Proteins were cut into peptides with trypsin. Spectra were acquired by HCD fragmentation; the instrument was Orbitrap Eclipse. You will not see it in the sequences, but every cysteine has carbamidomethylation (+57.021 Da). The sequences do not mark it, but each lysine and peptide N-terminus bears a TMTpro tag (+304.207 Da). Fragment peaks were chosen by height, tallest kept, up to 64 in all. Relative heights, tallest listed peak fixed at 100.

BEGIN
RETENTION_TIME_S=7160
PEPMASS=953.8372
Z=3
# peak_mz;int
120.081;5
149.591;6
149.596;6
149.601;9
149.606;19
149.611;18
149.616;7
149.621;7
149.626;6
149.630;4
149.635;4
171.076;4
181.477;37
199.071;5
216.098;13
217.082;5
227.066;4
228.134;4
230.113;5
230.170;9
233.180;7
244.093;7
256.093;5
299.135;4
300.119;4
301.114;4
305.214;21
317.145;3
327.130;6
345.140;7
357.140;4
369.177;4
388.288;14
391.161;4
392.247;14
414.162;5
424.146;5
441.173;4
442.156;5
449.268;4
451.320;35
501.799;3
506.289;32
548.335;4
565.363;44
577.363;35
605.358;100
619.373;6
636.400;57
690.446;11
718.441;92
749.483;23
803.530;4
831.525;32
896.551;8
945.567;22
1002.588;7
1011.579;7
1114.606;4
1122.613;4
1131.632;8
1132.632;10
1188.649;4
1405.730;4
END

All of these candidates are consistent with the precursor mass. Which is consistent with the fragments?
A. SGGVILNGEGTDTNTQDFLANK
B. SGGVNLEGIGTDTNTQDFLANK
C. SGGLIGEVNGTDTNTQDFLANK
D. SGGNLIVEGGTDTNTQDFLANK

Candidate A: SGGVILNGEGTDTNTQDFLANK. Matching b and y ions: 16 for A, 12 for B, 12 for C and 12 for D.

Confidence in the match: high, 99%
Fragment annotation: 120.081 Imm-F, 199.071 int TD-H2O, 216.098 int TN, 217.082 int TD, 228.134 int LN, 230.113 int TQ, 244.093 int QD, 299.135 int TNT-H2O, 301.114 int NGE, 305.214 whole tag, 317.145 int TNT, 327.130 int TQD-H2O, 345.140 int TQD, 391.161 int QDF, 392.247 b1+, 449.268 b2+, 451.320 y1+, 506.289 b3+, 548.335 y2-NH3+, 565.363 y2+, 577.363 a4+, 605.358 b4+, 619.373 y3-NH3+, 636.400 y3+, 690.446 a5+, 718.441 b5+, 749.483 y4+, 803.530 a6+, 831.525 b6+, 896.551 y5+, 945.567 b7+, 1002.588 b8+, 1011.579 y6+, 1114.606 b9-NH3+, 1122.613 y7-NH3+, 1131.632 b9+, 1132.632 b9+ isotope, 1188.649 b10+